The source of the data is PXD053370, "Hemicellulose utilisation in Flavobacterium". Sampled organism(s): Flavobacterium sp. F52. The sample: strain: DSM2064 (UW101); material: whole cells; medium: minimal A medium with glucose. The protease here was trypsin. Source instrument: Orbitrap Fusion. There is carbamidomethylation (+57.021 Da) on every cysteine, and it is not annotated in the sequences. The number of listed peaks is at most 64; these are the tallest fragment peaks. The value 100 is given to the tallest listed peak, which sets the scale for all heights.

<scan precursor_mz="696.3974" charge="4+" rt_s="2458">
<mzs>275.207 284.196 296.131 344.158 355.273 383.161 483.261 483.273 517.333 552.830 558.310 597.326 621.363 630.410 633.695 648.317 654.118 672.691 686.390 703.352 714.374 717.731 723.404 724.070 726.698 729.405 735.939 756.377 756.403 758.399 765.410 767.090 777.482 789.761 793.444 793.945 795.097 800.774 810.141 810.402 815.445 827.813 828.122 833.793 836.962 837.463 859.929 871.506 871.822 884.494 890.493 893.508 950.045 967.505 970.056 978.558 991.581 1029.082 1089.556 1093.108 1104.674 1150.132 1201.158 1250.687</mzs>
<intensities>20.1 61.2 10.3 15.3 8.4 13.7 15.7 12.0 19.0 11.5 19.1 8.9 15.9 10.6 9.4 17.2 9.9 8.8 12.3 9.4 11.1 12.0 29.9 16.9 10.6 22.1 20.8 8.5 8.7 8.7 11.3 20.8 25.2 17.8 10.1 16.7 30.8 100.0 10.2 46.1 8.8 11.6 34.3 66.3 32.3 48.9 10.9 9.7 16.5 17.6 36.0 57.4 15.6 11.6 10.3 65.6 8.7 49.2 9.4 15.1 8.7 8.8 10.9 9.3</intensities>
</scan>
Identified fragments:
  275.207 y2
  517.333 y4
  630.410 y5
  777.482 y6
  991.581 y8
  1104.674 y9
  552.830 y9++
  621.363 y10++
  735.939 y12++
  793.444 y13++
  836.962 y14++
  558.310 y14+++
  893.508 y15++
  950.045 y16++
  633.695 y16+++
  978.558 y17++
  1029.082 y18++
  686.390 y18+++
  1093.108 y19++
  1150.132 y20++
  767.090 y20+++
  800.774 y21+++
  833.793 y22+++
  890.493 y24+++
  284.196 b3
  970.056 y17-NH3++
  793.945 y13++ isotope
  837.463 y14++ isotope
Possible peptides:
1. IGIVTNQTGILSDKTHLVDFLLEKK	0.99
Calculated mass: 2781.5640 Da | Error: -1.3 ppm | Matched intensity: 60% | Backbone bonds with an ion: 19 of 24 | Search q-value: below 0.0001 | Neutral mass: 2781.560 Da | Residues the ladder does not order: G2-I3, K14-T15, V18-D19, L22-E23